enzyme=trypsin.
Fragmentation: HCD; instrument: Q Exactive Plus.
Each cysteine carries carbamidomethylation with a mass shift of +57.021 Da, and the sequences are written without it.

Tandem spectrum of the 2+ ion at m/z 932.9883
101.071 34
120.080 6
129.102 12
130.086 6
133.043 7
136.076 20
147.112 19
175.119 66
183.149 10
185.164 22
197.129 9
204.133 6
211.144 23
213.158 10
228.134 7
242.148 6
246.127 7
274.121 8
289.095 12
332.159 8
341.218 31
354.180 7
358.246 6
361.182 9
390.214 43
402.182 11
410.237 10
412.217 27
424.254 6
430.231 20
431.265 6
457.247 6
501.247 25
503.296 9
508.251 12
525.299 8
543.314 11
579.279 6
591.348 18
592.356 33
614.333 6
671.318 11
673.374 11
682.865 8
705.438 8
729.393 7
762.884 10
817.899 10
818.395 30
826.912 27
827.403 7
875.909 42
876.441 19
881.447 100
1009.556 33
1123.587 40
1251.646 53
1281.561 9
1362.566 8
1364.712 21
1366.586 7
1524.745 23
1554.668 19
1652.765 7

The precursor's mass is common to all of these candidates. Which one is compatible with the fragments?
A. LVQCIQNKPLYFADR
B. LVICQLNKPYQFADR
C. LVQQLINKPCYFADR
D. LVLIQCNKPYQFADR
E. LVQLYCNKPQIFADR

LVQCIQNKPLYFADR, option A.

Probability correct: 0.99
Peaks accounted for:
175.119 y1 +R
361.182 y3 +AD
508.251 y4 +F
671.318 y5 +Y
881.447 y7 +PL
1009.556 y8 +K
1123.587 y9 +N
1251.646 y10 +Q
1364.712 y11 +I
682.865 y11++
1524.745 y12 +C
762.884 y12++
826.912 y13++ +Q
876.441 y14++ +V
213.158 b2 +LV
341.218 b3 +Q
501.247 b4 +C
614.333 b5 +I
817.899 y13-H2O++
818.395 y13-NH3++
185.164 a2
183.149 internal-PL-CO
211.144 internal-PL
228.134 internal-VQ
242.148 internal-IQ
246.127 internal-CI-CO
274.121 internal-CI
289.095 internal-QC
402.182 internal-QCI
101.071 imm Q
120.080 imm F
133.043 imm C(cam)
136.076 imm Y